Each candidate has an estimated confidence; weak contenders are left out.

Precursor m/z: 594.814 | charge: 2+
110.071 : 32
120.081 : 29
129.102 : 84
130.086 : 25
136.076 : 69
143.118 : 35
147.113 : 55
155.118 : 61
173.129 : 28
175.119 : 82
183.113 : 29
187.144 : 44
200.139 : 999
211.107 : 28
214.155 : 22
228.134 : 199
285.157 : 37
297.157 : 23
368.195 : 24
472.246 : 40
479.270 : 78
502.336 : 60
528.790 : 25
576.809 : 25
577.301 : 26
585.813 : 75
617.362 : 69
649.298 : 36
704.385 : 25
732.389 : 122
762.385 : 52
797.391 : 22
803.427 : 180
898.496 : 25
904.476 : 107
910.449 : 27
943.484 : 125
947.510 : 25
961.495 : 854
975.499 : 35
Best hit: [+57.0215]-GLGTADDTLIR [50%]
Peak assignments: 175.119 (y_1), 200.139 (a_2), 228.134 (b_2), 285.157 (b_3), 368.195 (b_4-H2O), 472.246 (y_9-H2O++), 502.336 (y_4), 528.790 (y_10-H2O++), 585.813 (precursor-H2O++), 617.362 (y_5), 732.389 (y_6), 803.427 (y_7), 904.476 (y_8), 943.484 (y_9-H2O), 961.495 (y_9)

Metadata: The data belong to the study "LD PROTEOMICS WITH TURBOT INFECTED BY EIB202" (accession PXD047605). Species of origin: Scophthalmus maximus. Sample details: material: liver lipid droplets; time: 48 hours post-injection; treatment: PBS injection (control). Protease for the digest: trypsin. MS2 spectra: HCD, acquired on Q Exactive HF.